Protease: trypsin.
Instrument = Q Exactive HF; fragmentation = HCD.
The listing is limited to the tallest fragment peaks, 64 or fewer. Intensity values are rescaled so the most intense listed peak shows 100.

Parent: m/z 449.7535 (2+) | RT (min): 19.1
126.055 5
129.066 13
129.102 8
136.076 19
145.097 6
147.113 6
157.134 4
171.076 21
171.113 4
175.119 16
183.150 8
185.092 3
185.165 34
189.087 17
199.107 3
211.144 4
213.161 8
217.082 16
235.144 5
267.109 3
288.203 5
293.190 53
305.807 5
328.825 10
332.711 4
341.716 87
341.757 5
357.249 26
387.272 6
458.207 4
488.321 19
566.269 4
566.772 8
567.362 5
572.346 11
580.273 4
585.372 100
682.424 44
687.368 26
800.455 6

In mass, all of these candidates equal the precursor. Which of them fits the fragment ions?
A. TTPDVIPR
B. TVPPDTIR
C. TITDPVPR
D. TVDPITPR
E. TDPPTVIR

Best fit: E
For the b and y ions, the match counts are 1 for A, 2 for B, 1 for C, 1 for D and 9 for E.

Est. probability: 99%
Assigned peaks:
171.11 → int. PT-CO
175.12 → y1
185.17 → int. VI-CO
189.09 → a2
199.11 → int. PT
213.16 → int. VI
217.08 → b2
288.20 → y2
293.19 → y5 2+
332.71 → y6-H2O 2+
341.72 → y6 2+
387.27 → y3
488.32 → y4
567.36 → y5-H2O
585.37 → y5
682.42 → y6